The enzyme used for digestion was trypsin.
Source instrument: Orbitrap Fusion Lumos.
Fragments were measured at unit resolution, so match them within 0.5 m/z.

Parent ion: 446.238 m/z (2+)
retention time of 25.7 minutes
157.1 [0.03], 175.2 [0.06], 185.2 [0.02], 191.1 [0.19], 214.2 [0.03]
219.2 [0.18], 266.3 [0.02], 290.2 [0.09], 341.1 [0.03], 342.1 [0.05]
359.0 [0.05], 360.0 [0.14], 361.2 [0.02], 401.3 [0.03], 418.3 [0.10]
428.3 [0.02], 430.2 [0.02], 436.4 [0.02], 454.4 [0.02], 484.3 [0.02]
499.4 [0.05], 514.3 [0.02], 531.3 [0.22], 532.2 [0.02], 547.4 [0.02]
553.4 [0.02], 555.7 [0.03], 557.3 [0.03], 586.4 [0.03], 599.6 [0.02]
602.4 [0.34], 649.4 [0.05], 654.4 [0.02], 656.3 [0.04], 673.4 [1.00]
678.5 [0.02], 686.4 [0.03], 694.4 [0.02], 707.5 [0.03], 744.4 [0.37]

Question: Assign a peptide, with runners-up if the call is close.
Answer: NVFGLADR
Conf.: 0.98

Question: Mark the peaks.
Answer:
y1	175.2
y2	290.2
y6	678.5
b2	214.2
b4	418.3
b6	602.4
y1-H2O	157.1
b4-NH3	401.3
y5 or b5	531.3

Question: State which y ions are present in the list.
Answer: y1, y2 and y6.